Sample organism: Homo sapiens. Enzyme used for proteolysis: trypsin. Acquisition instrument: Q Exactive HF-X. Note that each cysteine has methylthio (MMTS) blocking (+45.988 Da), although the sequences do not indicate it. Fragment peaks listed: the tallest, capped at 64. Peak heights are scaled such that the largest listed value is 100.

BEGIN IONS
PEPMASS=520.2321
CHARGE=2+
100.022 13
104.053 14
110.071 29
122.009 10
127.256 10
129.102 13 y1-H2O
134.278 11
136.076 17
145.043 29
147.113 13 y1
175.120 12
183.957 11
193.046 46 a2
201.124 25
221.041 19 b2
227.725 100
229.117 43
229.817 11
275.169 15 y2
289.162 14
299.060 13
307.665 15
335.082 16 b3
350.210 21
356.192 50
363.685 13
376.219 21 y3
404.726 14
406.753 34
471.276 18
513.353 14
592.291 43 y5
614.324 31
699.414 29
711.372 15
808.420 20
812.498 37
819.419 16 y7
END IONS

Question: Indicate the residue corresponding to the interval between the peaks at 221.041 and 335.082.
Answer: A gap of 114.041 fits asparagine (N), residue mass 114.043.

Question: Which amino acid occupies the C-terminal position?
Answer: Residue: lysine (K).

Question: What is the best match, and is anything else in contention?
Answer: ACNLTDTQK
Estimated probability: 99%

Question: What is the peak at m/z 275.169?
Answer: The identity of the m/z 275.169 peak is y2: the last 2 residues (QK), charge 1+.

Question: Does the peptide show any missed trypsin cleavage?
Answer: No missed cleavages.